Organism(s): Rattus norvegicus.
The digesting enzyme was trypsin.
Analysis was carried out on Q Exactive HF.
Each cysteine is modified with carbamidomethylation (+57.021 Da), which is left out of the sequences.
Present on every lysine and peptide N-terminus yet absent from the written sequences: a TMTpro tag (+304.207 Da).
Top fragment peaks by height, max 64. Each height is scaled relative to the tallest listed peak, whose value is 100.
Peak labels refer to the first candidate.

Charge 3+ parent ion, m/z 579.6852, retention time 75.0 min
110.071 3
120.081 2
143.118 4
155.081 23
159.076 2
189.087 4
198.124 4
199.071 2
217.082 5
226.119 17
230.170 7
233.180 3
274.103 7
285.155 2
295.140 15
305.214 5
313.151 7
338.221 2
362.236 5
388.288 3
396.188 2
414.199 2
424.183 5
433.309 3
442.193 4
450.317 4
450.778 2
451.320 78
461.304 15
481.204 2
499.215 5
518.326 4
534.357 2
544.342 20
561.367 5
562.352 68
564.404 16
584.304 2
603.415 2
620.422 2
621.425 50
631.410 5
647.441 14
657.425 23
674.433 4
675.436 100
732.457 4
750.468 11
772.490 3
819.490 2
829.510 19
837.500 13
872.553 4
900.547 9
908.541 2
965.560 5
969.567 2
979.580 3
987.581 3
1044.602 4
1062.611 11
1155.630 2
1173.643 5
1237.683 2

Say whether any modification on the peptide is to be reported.
No modification to report.

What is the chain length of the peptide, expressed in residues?
Its length is 12 residues.

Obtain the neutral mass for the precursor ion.
1736.034 Da, obtained as 3 × (m/z − 1.00728).

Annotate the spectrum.
y1 451.320, y2 564.404, y3 621.425, y4 750.468, y5 837.500, y6 908.541, y7 965.560, y8 1062.611, b1 362.236, b2 461.304, b3 562.352, b4 675.436, b5 772.490, b6 829.510, b7 900.547, b8 987.581, b10 1173.643, y3-18 603.415, y4-18 732.457, y5-18 819.490, y8-18 1044.602, b3-18 544.342, b4-18 657.425, b8-18 969.567, b10-18 1155.630, a2 433.309, a3 534.357, a4 647.441, a7 872.553, int(PG) 155.081, int(AS) 159.076, int(SE-28) 189.087, int(SE-18) 199.071, int(SE) 217.082, int(PGA) 226.119, int(SEG) 274.103, int(PGAS) 313.151, int(PGASE) 442.193, int(PGASEG) 499.215, cleaved tag 305.214

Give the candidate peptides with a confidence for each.
GVTLPGASEGIK
Confidence in the match: 99%
Alternatives: none found

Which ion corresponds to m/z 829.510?
That peak, m/z 829.510, is b6: the first 6 residues (GVTLPG), charge 1+.

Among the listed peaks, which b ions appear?
b1, b2, b3, b4, b5, b6, b7, b8 and b10.

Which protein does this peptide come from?
Sodium- and chloride-dependent GABA transporter 3 (Slc6a11, P31647), residues 267 to 278.